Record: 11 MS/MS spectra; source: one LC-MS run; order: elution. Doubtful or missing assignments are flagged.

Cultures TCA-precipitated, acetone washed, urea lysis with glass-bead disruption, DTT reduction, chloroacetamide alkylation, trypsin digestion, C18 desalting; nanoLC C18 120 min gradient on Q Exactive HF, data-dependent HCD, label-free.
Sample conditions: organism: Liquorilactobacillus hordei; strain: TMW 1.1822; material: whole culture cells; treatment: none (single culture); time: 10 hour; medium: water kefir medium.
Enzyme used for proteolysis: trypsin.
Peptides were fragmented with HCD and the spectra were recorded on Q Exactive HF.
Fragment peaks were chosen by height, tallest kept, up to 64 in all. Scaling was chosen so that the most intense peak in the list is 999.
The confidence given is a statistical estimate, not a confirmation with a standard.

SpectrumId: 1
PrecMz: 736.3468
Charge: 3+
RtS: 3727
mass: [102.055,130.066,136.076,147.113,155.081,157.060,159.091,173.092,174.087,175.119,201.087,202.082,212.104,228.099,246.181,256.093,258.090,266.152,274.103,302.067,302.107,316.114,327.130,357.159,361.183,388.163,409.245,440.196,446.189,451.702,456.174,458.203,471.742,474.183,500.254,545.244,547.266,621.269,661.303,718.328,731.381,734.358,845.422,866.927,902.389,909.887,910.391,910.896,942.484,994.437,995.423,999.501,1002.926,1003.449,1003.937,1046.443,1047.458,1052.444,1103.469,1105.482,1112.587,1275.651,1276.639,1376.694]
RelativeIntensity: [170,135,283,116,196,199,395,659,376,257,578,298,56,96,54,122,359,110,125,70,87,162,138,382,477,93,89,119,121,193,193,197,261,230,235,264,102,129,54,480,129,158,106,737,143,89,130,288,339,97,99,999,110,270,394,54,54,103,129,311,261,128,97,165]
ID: AEDGTPC[+57.0215]VTYIGPNGAGHYVK as its M+1 isotope (near certain)
Source protein: 6-phosphogluconate dehydrogenase, decarboxylating (BSQ49_07235, A0A3Q8CDJ1)
Assigned peaks:
y1+	147.113
y2+	246.181
y3+	409.245
y7+	731.381
y8+	845.422
y9+	942.484
y9++	471.742
y10+	999.501
y10++	500.254
y11+	1112.587
y12+	1275.651
y13+	1376.694
y16++	866.927
b2+	201.087
b3+	316.114
b5+	474.183
b5-H2O+	456.174
a2+	173.092
a5+	446.189
int. GP	155.081
int. PN	212.104
int. DGT-H2O	256.093
int. PC[+57.0215]	258.090
int. DGT	274.103
int. PC[+57.0215]V	357.159
int. TPC[+57.0215]V	458.203
int. PC[+57.0215]VTY	621.269
int. PC[+57.0215]VTYI	734.358
E immonium	102.055
Y immonium	136.076

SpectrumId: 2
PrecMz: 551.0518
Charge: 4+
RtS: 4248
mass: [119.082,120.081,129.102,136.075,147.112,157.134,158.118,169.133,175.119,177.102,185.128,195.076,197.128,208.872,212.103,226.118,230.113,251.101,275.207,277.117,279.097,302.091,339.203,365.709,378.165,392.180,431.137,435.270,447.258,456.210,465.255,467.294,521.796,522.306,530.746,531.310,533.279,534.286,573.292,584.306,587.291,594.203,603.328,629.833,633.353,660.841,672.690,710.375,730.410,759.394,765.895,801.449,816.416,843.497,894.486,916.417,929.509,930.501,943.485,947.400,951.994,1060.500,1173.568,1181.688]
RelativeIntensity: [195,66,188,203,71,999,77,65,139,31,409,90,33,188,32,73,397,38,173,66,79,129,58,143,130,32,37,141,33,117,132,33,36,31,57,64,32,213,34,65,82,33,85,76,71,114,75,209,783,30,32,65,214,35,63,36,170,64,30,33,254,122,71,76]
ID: AILN[+0.9840]GEEYKPQILPVSGDKK as its M+1 isotope (very likely)
Source protein: Aspartate-semialdehyde dehydrogenase (asd, A0A3S6QPN3)
Assigned peaks:
y1+	147.112
y2+	275.207
y4+	447.258
y5+	534.286
y6+	633.353
y7+	730.410
y7++	365.709
y8+	843.497
y11+	1181.688
y14++	801.449
y16++	894.486
y17++	951.994
y18+++	672.690
y19+++	710.375
b2+	185.128
y1-H2O+	129.102
y17-NH3++	943.485
a2+	157.134
int. PV-CO	169.133
int. PV	197.128
int. PQ	226.118
int. PQI	339.203
int. PVSGD	456.210
int. KPQI	467.294
int. PVSGDK	584.306
Y immonium	136.075

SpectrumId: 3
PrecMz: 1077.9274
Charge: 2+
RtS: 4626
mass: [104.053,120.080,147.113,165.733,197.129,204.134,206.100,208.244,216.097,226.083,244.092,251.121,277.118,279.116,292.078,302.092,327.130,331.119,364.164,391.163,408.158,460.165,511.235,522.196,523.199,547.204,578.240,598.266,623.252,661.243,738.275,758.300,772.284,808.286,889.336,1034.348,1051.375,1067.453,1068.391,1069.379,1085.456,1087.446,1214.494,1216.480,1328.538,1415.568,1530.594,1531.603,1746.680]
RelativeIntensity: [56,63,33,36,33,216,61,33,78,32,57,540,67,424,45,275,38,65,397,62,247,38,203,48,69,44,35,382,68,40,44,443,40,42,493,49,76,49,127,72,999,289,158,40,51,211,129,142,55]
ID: MFENTDSNEPVMC[+57.0215]SFC[+57.0215]GK as its M+2 isotope (near certain)
Source protein: ATP-dependent Clp protease ATP-binding subunit ClpX (clpX, A0A3Q8CM39)
Assigned peaks:
y1+	147.113
y2+	204.134
y3+	364.164
y4+	511.235
y5+	598.266
y6+	758.300
y7+	889.336
y9+	1085.456
y10+	1214.494
y11+	1328.538
y12+	1415.568
y13+	1530.594
b2+	279.116
b3+	408.158
b4+	522.196
b5+	623.252
b6+	738.275
b9+	1068.391
y9-H2O+	1067.453
b7-NH3+	808.286
b9-NH3+	1051.375
a2+	251.121
int. PV	197.129
int. NT	216.097
int. EN-H2O	226.083
int. EN	244.092
int. FE	277.118
int. MC[+57.0215]	292.078
int. FEN	391.163
int. ENTD	460.165
M immonium	104.053
F immonium	120.080
b4+ 13C	523.199
y13+ 13C	1531.603

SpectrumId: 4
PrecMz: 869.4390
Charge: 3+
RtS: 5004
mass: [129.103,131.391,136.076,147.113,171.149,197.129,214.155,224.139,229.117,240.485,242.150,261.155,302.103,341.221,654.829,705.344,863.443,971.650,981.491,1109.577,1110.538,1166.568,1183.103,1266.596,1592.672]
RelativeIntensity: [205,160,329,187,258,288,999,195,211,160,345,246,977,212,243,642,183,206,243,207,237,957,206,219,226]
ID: QIVELANHSNYGLGGAIYSEDLNK as its M+1 isotope (very likely)
Source protein: Succinate-semialdehyde dehydrogenase (BSQ49_09755, A0A3Q8CAE4)
Assigned peaks:
y1+	147.113
y2+	261.155
y6+	705.344
y8+	981.491
y11+	1166.568
b2+	242.150
b3+	341.221
y1-H2O+	129.103
b2-H2O+	224.139
a2+	214.155
int. VE	229.117
Y immonium	136.076

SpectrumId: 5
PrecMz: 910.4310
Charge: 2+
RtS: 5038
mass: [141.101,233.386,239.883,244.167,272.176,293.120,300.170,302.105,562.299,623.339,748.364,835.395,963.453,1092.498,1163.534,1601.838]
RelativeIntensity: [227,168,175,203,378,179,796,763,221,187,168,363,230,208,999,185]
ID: LWEN[+0.9840]LAEQSADFGNPK (toss-up); alternatively LWENLAEQSADFGNPK as its M+1 isotope (long shot)
The extra dalton could be deamidation or an isotope peak.
Source protein: Oleate hydratase (BSQ49_10480, A0A3Q8CAQ5)
Assigned peaks, assuming the first:
y2+	244.167
y5+	562.299
y7+	748.364
y8+	835.395
y9+	963.453
y10+	1092.498
y11+	1163.534
b2+	300.170
a2+	272.176

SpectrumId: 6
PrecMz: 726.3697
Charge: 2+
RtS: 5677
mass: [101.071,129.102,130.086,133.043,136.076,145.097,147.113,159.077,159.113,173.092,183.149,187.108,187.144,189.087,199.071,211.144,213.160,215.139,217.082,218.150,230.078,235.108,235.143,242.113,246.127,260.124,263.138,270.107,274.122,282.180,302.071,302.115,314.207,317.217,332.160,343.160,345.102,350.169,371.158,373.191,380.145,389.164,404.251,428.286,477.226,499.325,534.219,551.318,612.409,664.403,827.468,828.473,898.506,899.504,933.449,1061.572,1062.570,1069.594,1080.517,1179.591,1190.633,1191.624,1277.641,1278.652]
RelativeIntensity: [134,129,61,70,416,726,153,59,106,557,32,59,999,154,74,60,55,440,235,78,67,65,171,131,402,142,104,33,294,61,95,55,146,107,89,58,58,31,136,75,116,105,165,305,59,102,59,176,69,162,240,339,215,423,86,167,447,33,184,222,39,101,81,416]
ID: TASEYAYLFSGIK as its M+2 isotope (near certain)
Source protein: Peptide ABC transporter substrate-binding protein (BSQ49_11180, A0A3S6QWT5)
Assigned peaks:
y1+	147.113
y3+	317.217
y4+	404.251
y5+	551.318
y6+	664.403
y7+	827.468
y8+	898.506
y9+	1061.572
y11+	1277.641
b2+	173.092
b3+	260.124
b4+	389.164
y1-H2O+	129.102
y1-NH3+	130.086
b3-H2O+	242.113
b4-H2O+	371.158
b5-H2O+	534.219
a2+	145.097
int. SEY	380.145
Y immonium	136.076
y7+ 13C	828.473
y8+ 13C	899.504
y9+ 13C	1062.570
y11+ 13C	1278.652

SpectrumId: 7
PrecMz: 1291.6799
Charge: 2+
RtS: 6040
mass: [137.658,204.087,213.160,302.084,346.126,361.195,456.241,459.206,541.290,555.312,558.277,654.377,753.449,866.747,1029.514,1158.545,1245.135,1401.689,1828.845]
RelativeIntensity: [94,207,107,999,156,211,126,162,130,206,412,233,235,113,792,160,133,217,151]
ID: VLDGAVVVLDAQSGVEPQTENVWR as its M+1 isotope (very likely)
Assigned peaks:
y2+	361.195
y8+	1029.514
y9+	1158.545
y12+	1401.689
b2+	213.160
b5+	456.241
b6+	555.312
b7+	654.377
b8+	753.449

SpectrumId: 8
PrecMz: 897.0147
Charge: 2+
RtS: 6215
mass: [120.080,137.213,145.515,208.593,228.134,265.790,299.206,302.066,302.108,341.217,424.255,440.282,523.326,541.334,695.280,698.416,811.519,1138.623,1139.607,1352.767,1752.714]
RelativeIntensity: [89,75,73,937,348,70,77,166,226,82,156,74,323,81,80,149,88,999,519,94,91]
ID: GVAVLTIPDDIPNQVLK as its M+1 isotope (very likely)
Source protein: Pyruvate oxidase (BSQ49_00895, A0A3Q8CAW1)
Assigned peaks:
y6+	698.416
y7+	811.519
y10+	1138.623
y12+	1352.767
b3+	228.134
b5+	440.282
b6+	541.334
b6-H2O+	523.326
int. QVL	341.217

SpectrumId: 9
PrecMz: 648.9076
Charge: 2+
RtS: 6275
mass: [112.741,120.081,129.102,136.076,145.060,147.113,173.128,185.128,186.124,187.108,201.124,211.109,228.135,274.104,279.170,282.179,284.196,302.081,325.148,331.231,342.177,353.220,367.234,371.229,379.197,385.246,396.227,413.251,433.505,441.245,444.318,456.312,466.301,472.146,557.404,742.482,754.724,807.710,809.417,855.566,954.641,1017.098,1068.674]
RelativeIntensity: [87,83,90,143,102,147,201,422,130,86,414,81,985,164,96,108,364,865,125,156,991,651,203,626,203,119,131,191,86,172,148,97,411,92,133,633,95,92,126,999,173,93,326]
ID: LNNVLGQILLAK as its M+1 isotope (near certain)
Source protein: Tryptophan synthase beta chain (trpB, A0A3S6QVV3)
Assigned peaks:
y1+	147.113
y3+	331.231
y4+	444.318
y5+	557.404
y7+	742.482
y8+	855.566
y9+	954.641
y10+	1068.674
b2+	228.135
b3+	342.177
b4+	441.245
y1-H2O+	129.102
y2-NH3+	201.124
b2-NH3+	211.109
b3-NH3+	325.148
a4+	413.251
int. LA	185.128

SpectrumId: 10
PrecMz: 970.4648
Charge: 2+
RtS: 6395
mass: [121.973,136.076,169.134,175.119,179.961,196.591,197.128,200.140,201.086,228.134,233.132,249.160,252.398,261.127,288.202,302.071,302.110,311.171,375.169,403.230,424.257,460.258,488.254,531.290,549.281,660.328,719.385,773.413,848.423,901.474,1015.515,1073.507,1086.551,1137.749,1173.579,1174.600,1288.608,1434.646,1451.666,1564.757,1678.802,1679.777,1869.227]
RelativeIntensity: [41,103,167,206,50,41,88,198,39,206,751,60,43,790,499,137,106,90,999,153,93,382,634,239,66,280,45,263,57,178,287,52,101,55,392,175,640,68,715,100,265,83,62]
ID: M[+15.9949]INIYDSANQLEQDLR as its M+1 isotope (near certain)
Source protein: UPF0342 protein BSQ49_03390 (BSQ49_03390, A0A3Q8CCN0)
Assigned peaks:
y1+	175.119
y2+	288.202
y3+	403.230
y4+	531.290
y5+	660.328
y6+	773.413
y7+	901.474
y8+	1015.515
y9+	1086.551
y10+	1173.579
y11+	1288.608
y12+	1451.666
y13+	1564.757
y14+	1678.802
b2+	261.127
b3+	375.169
b4+	488.254
y12-NH3+	1434.646
b2-CH4SO+	197.128
b3-CH4SO+	311.171
b4-CH4SO+	424.257
a2+	233.132
a4+	460.258
int. IN-CO	200.140
int. IN	228.134
Y immonium	136.076

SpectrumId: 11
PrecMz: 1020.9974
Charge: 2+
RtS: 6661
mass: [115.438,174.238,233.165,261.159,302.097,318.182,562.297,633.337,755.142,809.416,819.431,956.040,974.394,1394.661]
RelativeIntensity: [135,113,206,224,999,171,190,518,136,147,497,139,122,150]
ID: LFGVDNDDTMLSVAGMNLK as its M+1 isotope (very likely)
Source protein: SAM-dependent methyltransferase (BSQ49_08265, A0A3Q8CKK2)
Assigned peaks:
y5+	562.297
y6+	633.337
y8+	819.431
y13+	1394.661
b2+	261.159
b3+	318.182
a2+	233.165